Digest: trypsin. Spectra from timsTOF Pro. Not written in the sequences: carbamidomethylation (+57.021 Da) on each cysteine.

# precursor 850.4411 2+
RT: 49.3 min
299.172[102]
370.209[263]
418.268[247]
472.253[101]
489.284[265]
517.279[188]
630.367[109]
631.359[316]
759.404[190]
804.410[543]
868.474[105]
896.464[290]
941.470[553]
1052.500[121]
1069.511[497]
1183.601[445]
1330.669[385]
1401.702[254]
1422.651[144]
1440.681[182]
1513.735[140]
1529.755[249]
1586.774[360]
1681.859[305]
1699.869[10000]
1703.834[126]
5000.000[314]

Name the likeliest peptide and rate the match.
LGQAFLEHGDVDSALK [high, 99%]

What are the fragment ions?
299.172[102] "b3"
370.209[263] "b4"
418.268[247] "y4"
472.253[101] "unassigned"
489.284[265] "a5"
517.279[188] "b5"
630.367[109] "b6"
631.359[316] "unassigned"
759.404[190] "b7"
804.410[543] "y8"
868.474[105] "a8"
896.464[290] "b8"
941.470[553] "y9"
1052.500[121] "y10-H2O"
1069.511[497] "unassigned"
1183.601[445] "y11"
1330.669[385] "y12"
1401.702[254] "y13"
1422.651[144] "unassigned"
1440.681[182] "b14"
1513.735[140] "unassigned"
1529.755[249] "y14"
1586.774[360] "y15"
1681.859[305] "unassigned"
1699.869[10000] "prec"
1703.834[126] "unassigned"
5000.000[314] "unassigned"

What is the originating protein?
Tetratricopeptide repeat protein 29 (EDS130_LOCUS27180, A0A814YWN9, Adineta ricciae), residues 275 to 290 (other genes whose proteins hold it: 3).